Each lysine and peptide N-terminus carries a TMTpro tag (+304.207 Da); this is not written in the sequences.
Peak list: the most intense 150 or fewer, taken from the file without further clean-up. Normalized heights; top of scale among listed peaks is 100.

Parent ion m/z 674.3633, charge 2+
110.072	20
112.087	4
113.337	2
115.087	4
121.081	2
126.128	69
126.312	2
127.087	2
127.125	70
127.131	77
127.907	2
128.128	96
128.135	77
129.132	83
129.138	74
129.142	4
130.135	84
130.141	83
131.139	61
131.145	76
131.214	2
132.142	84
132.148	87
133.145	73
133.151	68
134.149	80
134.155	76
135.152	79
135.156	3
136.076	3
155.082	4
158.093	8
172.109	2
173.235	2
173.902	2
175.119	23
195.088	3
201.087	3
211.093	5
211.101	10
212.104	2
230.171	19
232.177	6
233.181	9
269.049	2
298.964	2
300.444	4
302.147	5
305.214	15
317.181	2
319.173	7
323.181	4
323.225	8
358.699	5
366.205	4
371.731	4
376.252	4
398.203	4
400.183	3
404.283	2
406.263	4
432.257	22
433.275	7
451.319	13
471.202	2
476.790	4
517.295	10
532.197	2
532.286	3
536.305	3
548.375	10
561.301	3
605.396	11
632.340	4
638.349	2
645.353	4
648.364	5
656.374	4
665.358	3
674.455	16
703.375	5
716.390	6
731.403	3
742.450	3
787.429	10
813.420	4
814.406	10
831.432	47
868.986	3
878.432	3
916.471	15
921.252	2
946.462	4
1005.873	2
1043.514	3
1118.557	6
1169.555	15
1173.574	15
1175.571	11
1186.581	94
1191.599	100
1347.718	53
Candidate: PDQAAEIGSR [very strong]
Modified residues: only the fixed ones
Elemental formula: C50[13C]7H95N15[15N]2O20
Backbone bonds with an ion: 8 of 9
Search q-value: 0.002
From protein: Mitochondrial import inner membrane translocase subunit TIM50 (TIMM50, Q3ZCQ8)
Protein positions: 34-43
Species: Homo sapiens
Termini: one end was not made by the enzyme
Stretches of unproven order: G8-S9
Labelled peaks: 112.09 = immonium R-NH3 | 126.13 = reporter ion | 127.13 = reporter ion | 127.13 = reporter ion | 128.13 = reporter ion | 128.14 = reporter ion | 129.13 = reporter ion | 129.14 = reporter ion | 129.14 = reporter ion | 130.14 = reporter ion | 130.14 = reporter ion | 131.14 = reporter ion | 131.15 = reporter ion | 132.14 = reporter ion | 132.15 = reporter ion | 133.15 = reporter ion | 133.15 = reporter ion | 134.15 = reporter ion | 134.16 = reporter ion | 135.15 = reporter ion | 135.16 = reporter ion | 158.09 = y1-NH3+ | 175.12 = y1+ | 302.15 = y3-NH3+ | 305.21 = cleaved tag | 319.17 = y3+ | 400.18 = internal QAAE | 432.26 = y4+ | 517.30 = b2+ | 561.30 = y5+ | 632.34 = y6+ | 645.35 = b3+ | 665.36 = precursor-H2O++ | 703.38 = y7+ | 716.39 = b4+ | 787.43 = b5+ | 813.42 = y8-H2O+ | 814.41 = y8-NH3+ | 831.43 = y8+ | 916.47 = b6+ | 946.46 = y9+ | 1347.72 = precursor+

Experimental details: Species sampled: Homo sapiens. The digest was prepared with trypsin. The instrument used was Q Exactive HF-X. Charge deconvolution was applied to those fragments whose charge was readable.